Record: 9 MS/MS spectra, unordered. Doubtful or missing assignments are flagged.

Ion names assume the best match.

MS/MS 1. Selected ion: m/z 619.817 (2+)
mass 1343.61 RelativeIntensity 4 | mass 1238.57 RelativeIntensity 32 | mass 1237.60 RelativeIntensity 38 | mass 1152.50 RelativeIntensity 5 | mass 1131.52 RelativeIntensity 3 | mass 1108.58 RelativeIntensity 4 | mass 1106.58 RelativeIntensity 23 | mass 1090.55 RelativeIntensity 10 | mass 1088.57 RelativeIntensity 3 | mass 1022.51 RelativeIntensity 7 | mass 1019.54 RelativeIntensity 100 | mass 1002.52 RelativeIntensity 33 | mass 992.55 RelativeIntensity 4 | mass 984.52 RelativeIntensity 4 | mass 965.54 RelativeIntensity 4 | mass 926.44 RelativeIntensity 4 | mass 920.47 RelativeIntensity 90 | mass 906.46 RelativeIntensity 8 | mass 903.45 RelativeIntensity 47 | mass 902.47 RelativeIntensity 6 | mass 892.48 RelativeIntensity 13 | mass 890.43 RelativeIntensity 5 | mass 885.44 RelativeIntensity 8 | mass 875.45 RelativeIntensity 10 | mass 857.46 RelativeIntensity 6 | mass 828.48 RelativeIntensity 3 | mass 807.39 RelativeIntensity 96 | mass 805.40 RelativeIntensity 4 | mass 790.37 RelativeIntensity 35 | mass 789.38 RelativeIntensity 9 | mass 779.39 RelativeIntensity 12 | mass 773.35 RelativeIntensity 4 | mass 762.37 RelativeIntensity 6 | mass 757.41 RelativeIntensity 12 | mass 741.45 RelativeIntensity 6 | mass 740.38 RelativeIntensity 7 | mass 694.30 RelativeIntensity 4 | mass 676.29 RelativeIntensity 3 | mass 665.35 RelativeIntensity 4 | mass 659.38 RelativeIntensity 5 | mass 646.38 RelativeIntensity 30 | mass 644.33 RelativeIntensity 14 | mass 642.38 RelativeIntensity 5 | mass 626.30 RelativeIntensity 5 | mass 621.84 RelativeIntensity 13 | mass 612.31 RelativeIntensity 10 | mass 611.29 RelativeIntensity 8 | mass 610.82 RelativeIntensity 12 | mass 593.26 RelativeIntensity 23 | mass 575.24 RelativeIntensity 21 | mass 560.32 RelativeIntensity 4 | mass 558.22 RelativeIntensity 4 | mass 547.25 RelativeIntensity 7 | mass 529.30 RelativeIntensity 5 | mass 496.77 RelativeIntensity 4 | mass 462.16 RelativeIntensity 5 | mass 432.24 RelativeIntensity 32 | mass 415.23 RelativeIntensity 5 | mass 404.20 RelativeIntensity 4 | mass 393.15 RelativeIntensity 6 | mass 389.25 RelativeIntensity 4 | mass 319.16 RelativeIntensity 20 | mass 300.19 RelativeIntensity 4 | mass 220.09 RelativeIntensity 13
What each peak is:
- y2+, 220.09
- y3+, 319.16
- y4+, 432.24
- y5+, 646.38
- b3+, 393.15
- b5+, 593.26
- b6+, 807.39
- b6++, 404.20
- b7+, 920.47
- b8+, 1019.54
- b9+, 1106.58
- y6-H2O+, 741.45
- y7-H2O+, 828.48
- b4-H2O+, 462.16
- b5-H2O+, 575.24
- b6-H2O+, 789.38
- b6-NH3+, 790.37
- b7-H2O+, 902.47
- b7-NH3+, 903.45
- b8-NH3+, 1002.52
- b9-H2O+, 1088.57
- a6+, 779.39
- a7+, 892.48
- precursor-H2O++, 610.82
- int IVS, 300.19
- int NSLK(hib), 529.30
Interpretation: YDNSLK(hib)IVSN
Estimated probability: 0.90
Molecular formula: C54H87N13O20; Specificity: one end was not made by the enzyme

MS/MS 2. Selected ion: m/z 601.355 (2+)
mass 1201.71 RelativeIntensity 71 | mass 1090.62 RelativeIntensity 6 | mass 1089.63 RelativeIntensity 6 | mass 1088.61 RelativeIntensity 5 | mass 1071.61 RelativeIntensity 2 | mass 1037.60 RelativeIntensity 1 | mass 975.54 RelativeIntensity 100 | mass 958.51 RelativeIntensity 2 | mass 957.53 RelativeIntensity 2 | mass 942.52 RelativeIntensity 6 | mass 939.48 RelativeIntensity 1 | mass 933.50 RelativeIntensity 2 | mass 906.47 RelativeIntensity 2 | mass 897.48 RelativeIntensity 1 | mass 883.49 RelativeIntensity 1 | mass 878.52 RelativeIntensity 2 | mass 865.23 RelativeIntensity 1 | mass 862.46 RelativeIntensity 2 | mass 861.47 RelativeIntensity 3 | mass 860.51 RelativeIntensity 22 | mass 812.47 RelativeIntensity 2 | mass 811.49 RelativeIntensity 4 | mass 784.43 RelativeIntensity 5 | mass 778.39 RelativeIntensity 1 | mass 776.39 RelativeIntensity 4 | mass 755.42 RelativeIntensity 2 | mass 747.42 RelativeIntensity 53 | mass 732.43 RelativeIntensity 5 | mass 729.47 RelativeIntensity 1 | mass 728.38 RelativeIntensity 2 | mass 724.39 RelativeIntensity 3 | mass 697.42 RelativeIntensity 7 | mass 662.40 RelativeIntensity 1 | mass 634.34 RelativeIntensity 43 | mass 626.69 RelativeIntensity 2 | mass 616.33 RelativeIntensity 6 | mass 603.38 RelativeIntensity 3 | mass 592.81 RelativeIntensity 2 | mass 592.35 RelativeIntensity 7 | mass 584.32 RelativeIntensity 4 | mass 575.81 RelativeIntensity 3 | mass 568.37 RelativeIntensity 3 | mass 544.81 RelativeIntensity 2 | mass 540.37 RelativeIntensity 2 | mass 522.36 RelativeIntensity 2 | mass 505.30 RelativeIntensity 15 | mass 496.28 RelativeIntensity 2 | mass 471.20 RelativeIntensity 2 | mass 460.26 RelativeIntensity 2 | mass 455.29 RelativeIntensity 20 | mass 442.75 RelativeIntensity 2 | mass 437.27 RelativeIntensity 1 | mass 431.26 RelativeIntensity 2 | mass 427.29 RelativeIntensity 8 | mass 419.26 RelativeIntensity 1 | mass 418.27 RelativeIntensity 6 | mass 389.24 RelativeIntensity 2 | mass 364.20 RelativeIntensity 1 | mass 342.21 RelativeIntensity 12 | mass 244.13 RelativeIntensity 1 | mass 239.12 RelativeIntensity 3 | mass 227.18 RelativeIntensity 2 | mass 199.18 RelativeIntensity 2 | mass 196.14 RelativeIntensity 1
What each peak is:
- y3+, 418.27
- y4+, 505.30
- y5+, 634.34
- y6+, 747.42
- y7+, 860.51
- y8+, 975.54
- y9+, 1088.61
- y9++, 544.81
- b2+, 227.18
- b3+, 342.21
- b4+, 455.29
- b5+, 568.37
- b6+, 697.42
- b7+, 784.43
- y5-H2O+, 616.33
- y8-H2O+, 957.53
- y8-NH3+, 958.51
- y9-NH3+, 1071.61
- b4-H2O+, 437.27
- b9-H2O+, 1037.60
- a2+, 199.18
- a4+, 427.29
- precursor-H2O++, 592.35
- precursor+, 1201.71
Interpretation: ILDLIESGK(hib)K
Estimated probability: 0.85
Molecular formula: C54H96N12O18

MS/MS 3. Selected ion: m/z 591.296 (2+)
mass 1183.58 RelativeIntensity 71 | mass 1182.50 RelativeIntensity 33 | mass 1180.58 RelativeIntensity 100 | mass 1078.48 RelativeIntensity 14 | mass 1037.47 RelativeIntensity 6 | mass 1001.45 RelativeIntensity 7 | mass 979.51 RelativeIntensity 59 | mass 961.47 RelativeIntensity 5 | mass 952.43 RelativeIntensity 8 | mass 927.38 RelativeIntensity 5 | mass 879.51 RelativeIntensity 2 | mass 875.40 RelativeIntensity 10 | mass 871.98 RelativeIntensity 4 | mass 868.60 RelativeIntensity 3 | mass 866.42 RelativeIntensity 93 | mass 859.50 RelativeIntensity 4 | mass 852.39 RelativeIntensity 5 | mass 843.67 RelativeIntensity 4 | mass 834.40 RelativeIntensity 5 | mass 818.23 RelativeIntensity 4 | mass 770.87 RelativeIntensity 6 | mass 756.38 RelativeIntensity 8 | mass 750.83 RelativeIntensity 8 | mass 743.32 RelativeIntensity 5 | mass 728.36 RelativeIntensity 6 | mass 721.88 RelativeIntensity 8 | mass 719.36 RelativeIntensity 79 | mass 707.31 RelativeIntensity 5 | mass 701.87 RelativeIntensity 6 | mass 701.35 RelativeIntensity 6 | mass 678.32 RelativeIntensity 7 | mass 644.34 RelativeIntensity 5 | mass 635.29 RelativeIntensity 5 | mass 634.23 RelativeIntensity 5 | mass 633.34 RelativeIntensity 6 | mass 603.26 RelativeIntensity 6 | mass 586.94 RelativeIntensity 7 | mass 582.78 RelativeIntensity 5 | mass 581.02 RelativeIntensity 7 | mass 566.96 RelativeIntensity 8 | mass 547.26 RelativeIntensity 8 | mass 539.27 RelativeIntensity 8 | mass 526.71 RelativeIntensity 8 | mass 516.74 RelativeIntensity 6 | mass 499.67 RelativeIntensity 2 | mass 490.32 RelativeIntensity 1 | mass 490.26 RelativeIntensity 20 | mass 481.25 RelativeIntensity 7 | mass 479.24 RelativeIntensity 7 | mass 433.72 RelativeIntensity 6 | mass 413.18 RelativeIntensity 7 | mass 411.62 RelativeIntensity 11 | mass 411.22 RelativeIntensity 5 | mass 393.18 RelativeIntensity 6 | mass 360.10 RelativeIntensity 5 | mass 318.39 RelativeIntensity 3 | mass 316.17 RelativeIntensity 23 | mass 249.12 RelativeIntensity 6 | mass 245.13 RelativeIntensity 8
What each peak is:
- y5+, 719.36
- y6+, 866.42
- y6++, 433.72
- y7+, 979.51
- y7++, 490.26
- b3+, 316.17
- b6+, 707.31
- y5-H2O+, 701.35
- y7-H2O++, 481.25
- y8-NH3++, 547.26
- precursor-NH3++, 582.78
Interpretation: AMLFDENK(hib)K
Estimated probability: 0.55
Next best: AMLFDENKK(hib) (0.35)

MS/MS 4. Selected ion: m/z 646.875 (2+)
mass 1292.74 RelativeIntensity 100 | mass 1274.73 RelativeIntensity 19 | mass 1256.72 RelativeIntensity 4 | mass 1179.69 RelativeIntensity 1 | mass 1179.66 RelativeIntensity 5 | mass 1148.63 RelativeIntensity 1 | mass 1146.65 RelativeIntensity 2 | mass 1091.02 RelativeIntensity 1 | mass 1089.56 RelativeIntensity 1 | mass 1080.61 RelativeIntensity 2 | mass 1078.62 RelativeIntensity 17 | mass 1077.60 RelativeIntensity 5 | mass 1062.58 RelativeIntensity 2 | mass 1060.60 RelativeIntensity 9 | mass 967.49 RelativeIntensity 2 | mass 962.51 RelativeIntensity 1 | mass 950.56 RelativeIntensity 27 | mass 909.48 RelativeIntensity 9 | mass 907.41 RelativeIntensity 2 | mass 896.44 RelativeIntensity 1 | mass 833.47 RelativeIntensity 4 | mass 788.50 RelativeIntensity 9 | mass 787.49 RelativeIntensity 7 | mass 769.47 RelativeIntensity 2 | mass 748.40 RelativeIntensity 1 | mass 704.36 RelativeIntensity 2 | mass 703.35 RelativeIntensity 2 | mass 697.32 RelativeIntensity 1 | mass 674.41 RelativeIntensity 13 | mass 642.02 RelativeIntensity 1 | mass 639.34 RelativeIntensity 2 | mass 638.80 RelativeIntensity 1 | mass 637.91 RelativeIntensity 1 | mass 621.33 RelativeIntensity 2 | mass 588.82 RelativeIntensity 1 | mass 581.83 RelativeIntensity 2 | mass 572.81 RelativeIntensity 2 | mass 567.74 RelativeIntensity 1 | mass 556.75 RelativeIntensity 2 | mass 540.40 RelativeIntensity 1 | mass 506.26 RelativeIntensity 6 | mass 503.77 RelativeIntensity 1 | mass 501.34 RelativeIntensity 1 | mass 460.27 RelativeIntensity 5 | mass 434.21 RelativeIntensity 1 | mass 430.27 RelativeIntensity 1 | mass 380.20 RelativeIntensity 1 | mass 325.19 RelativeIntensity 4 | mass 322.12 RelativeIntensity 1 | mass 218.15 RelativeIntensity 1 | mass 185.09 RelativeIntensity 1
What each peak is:
- y2+, 218.15
- y4+, 460.27
- y5+, 674.41
- y6+, 787.49
- y7+, 950.56
- y8+, 1078.62
- y9+, 1179.66
- b4+, 506.26
- b6+, 833.47
- b7+, 962.51
- b9+, 1146.65
- y6-H2O+, 769.47
- y8-H2O+, 1060.60
- y9-NH3++, 581.83
- b3-H2O+, 325.19
Interpretation: LTQYLK(hib)EIAK
Estimated probability: 0.90
Molecular formula: C60H101N13O18

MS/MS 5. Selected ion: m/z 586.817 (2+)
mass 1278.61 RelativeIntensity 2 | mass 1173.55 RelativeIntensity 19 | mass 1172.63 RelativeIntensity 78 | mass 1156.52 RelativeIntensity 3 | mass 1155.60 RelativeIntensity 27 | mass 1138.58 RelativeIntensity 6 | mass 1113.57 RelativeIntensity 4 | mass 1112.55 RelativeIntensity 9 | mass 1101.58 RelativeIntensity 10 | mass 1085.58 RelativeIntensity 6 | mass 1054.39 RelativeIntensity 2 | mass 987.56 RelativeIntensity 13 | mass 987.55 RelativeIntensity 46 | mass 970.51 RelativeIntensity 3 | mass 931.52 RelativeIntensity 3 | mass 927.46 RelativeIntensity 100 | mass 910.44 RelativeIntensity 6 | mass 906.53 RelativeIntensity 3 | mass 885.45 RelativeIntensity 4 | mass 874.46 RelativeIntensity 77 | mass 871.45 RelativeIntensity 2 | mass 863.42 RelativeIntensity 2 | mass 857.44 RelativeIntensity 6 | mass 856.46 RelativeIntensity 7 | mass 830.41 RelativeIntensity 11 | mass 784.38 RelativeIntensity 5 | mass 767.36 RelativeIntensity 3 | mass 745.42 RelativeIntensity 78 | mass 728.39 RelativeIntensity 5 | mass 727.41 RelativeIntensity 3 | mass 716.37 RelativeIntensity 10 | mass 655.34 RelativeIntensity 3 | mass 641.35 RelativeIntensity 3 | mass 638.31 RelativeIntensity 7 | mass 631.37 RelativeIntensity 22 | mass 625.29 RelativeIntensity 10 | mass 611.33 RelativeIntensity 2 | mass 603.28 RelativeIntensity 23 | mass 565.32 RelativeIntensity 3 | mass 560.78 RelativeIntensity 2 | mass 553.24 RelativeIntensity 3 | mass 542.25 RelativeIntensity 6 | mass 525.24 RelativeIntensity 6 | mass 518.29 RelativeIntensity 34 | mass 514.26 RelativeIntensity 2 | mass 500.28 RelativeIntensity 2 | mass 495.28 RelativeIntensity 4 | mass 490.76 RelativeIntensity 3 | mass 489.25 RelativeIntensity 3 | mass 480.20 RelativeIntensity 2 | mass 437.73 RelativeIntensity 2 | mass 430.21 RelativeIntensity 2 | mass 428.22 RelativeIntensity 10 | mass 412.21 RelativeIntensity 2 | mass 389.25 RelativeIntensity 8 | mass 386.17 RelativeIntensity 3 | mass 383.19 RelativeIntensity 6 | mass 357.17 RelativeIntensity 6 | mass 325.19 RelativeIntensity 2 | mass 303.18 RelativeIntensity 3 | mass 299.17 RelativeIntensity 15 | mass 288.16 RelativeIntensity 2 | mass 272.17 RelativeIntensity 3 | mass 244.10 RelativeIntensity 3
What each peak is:
- y2+, 389.25
- y3+, 518.29
- y4+, 631.37
- y5+, 745.42
- y6+, 874.46
- y6++, 437.73
- y7+, 987.55
- y8+, 1101.58
- b3+, 299.17
- b4+, 428.22
- b5+, 542.25
- b6+, 655.34
- b7+, 784.38
- y3-H2O+, 500.28
- y5-H2O+, 727.41
- y5-NH3+, 728.39
- y6-H2O+, 856.46
- y6-NH3+, 857.44
- y7-NH3+, 970.51
- b6-NH3+, 638.31
- b7-NH3+, 767.36
- b8-H2O++, 490.76
- a5+, 514.26
- int NLE, 357.17
Interpretation: ANLENLEK(hib)R
Estimated probability: 0.90
Molecular formula: C49H85N15O18

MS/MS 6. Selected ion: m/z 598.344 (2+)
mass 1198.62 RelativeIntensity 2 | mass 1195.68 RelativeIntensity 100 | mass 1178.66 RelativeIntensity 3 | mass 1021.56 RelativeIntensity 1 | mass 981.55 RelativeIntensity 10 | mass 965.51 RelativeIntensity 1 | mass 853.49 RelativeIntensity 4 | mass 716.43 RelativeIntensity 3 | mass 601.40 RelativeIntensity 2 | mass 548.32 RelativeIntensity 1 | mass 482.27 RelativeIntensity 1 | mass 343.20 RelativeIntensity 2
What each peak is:
- y4+, 601.40
- y5+, 716.43
- y6+, 853.49
- y7+, 981.55
- b3+, 343.20
- b8+, 1021.56
- y7-H2O++, 482.27
- precursor+, 1195.68
Interpretation: TLQHDK(hib)LVR
Estimated probability: 0.85
Molecular formula: C52H90N16O16

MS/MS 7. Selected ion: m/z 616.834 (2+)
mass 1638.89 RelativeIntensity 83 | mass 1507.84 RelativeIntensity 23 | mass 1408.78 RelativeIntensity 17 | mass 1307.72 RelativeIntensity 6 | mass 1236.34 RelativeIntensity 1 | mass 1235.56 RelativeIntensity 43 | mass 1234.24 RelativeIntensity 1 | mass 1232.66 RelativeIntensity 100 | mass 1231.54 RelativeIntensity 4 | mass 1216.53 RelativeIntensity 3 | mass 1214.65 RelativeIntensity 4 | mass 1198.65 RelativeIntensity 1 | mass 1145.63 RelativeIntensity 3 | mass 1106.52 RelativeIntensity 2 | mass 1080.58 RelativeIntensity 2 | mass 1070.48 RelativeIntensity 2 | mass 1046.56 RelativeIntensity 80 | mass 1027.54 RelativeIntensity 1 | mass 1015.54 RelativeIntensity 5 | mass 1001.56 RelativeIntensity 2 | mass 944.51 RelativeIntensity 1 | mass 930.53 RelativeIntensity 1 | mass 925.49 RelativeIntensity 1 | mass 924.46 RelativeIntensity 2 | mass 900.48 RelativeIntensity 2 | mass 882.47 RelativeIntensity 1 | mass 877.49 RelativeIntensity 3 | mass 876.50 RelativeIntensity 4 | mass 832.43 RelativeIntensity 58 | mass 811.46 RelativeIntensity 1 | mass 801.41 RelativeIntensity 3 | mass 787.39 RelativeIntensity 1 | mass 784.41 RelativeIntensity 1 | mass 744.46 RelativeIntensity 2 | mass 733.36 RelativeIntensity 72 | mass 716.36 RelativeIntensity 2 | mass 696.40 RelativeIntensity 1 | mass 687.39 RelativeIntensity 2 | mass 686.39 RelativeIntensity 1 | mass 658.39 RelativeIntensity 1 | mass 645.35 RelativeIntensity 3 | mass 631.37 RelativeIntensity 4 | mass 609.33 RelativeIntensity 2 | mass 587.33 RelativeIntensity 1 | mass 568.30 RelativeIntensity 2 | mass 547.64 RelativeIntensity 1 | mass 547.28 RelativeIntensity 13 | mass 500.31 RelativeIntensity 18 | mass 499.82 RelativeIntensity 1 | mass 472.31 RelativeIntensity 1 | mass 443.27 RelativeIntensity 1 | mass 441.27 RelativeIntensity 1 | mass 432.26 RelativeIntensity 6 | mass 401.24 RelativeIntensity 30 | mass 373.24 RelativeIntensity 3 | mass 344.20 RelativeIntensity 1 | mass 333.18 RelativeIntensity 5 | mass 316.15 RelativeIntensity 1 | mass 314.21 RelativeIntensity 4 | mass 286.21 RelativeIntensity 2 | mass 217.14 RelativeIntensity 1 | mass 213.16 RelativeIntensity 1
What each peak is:
- y3+, 333.18
- y4+, 432.26
- y5+, 547.28
- y6+, 733.36
- y7+, 832.43
- y8+, 1046.56
- y9+, 1145.63
- b3+, 401.24
- b4+, 500.31
- b5+, 686.39
- b6+, 801.41
- b7+, 900.48
- b7-H2O+, 882.47
- a5+, 658.39
- precursor+, 1232.66
- int VK(hib)-CO, 286.21
- int VK(hib), 314.21
Interpretation: SVK(hib)VWDVGTR
Estimated probability: 0.90
Molecular formula: C55H89N15O17

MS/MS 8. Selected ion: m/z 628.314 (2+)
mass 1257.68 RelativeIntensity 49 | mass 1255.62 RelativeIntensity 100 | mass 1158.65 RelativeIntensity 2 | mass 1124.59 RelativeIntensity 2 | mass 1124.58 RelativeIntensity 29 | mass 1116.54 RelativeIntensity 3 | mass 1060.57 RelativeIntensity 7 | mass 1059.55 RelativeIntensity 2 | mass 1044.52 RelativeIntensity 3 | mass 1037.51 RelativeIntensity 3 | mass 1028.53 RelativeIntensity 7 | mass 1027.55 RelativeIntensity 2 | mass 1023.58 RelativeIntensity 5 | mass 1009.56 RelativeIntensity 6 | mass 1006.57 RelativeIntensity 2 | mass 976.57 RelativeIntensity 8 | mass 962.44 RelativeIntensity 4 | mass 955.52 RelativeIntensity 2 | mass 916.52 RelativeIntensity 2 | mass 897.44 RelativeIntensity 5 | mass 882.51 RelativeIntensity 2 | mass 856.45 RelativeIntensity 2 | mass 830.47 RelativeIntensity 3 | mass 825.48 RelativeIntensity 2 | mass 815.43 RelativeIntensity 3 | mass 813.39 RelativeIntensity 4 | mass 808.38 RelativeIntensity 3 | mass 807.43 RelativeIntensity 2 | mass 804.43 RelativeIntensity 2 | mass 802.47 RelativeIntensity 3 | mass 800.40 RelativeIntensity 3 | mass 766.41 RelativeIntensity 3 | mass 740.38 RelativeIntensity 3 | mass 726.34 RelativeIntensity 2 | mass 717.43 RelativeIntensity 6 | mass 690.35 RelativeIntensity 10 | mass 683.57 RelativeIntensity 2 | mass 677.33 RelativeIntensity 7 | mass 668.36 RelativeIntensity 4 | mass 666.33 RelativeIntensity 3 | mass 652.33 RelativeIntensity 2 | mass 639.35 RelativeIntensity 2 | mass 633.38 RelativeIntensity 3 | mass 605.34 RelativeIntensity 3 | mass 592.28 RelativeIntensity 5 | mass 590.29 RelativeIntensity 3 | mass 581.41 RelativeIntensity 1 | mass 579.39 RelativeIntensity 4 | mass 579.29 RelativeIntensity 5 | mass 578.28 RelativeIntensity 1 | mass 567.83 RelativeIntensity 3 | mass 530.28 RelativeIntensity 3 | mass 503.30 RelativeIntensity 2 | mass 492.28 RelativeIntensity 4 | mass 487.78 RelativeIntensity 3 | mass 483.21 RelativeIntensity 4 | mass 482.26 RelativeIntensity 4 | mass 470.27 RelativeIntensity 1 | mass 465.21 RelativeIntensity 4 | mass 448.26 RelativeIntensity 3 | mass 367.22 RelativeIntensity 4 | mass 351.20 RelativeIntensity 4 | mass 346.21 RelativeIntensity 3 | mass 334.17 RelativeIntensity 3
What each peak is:
- y3+, 351.20
- y4+, 448.26
- y5+, 579.29
- y6+, 666.33
- y7+, 813.39
- y8+, 1027.55
- y9+, 1124.58
- b4+, 590.29
- b5+, 677.33
- b6+, 808.38
- b8+, 962.44
- y3-NH3+, 334.17
- precursor+, 1255.62
Interpretation: MPK(hib)FSMPGFK
Estimated probability: 0.55

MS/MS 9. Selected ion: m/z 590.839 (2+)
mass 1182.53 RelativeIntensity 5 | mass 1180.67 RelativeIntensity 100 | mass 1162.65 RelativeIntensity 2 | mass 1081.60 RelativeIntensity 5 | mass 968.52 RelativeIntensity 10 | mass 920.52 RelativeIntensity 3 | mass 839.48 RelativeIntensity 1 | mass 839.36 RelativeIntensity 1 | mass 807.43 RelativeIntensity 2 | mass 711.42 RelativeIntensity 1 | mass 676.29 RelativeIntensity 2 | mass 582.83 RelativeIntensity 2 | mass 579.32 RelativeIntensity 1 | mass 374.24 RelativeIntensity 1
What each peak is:
- y3+, 374.24
- y5+, 711.42
- y6+, 839.48
- y7+, 968.52
- y8+, 1081.60
- b6+, 807.43
- b7+, 920.52
- precursor+, 1180.67
Interpretation: VLEQHK(lac)LNK
Estimated probability: 0.85
Molecular formula: C52H89N15O16

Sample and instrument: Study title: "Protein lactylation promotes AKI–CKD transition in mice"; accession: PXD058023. Organism(s): Mus musculus. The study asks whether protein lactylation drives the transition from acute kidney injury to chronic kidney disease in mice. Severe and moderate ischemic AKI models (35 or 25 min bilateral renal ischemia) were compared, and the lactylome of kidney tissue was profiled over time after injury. Cleavage enzyme: trypsin. Note that the instrument was timsTOF Pro. Where isotope peaks gave a fragment's charge, it was converted to its singly charged m/z.